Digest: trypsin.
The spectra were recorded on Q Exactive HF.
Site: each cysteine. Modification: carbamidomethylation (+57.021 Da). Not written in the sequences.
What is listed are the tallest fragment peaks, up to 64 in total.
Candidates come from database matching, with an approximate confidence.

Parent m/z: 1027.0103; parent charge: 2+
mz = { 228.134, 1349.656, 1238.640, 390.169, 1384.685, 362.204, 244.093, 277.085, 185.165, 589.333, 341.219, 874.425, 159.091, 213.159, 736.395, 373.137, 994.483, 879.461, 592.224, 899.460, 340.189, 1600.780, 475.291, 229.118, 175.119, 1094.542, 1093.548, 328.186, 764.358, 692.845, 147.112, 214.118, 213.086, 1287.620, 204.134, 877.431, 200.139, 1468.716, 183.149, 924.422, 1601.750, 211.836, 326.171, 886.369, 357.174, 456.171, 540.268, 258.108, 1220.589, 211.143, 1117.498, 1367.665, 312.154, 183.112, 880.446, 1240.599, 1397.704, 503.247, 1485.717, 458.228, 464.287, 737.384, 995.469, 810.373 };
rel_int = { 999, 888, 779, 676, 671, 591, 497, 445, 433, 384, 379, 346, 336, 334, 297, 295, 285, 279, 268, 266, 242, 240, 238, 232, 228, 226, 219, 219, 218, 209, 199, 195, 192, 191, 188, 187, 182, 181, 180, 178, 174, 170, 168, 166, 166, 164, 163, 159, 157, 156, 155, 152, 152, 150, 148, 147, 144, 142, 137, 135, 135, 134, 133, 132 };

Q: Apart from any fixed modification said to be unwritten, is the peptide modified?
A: The answer is no.

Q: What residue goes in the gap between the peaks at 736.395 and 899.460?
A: Here the gap is 163.065, a match for tyrosine (Y) with its residue mass of 163.063.

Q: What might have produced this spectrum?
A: VLDQETEPIEYFNIGTGK
Match confidence: confident

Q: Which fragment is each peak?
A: 147.112 (y1+), 185.165 (a2+), 204.134 (y2+), 213.159 (b2+), 328.186 (b3+), 340.189 (int. EPI), 357.174 (int. LDQ), 362.204 (y4+), 373.137 (int. DQE), 475.291 (y5+), 503.247 (int. PIEY), 589.333 (y6+), 736.395 (y7+), 764.358 (int. PIEYFN), 899.460 (y8+), 1238.640 (y11+), 1349.656 (y12-H2O+), 1367.665 (y12+), 1468.716 (y13+)